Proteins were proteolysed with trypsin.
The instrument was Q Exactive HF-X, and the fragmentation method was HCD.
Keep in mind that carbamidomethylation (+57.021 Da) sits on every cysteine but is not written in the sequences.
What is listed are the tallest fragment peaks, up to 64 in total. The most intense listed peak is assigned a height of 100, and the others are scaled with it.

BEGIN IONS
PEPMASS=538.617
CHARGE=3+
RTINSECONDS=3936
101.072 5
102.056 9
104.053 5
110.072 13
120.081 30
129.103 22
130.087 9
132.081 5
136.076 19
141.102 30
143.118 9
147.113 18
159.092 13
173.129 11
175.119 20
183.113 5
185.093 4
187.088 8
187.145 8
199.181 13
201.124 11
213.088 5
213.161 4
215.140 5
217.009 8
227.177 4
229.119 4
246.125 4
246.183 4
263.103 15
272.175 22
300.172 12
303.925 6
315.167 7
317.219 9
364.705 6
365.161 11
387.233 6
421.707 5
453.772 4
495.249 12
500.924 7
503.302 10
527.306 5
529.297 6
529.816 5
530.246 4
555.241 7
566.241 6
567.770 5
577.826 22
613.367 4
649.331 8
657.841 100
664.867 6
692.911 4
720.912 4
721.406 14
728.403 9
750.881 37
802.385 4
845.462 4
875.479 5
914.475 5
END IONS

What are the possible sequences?
LWCTFHRPELVR - 0.99

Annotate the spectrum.
y10^2+ at 657.841, y11^2+ at 750.881, imm F at 120.081, y9^2+ at 577.826, a2 at 272.175, y1 at 175.119, imm W at 159.092, imm H at 110.072, b2 at 300.172, imm E at 102.056, y10-NH3^2+ at 649.331, y11^3+ at 500.924, y8^2+ at 527.306, internal LV at 213.161, y5 at 613.367, y7^2+ at 453.772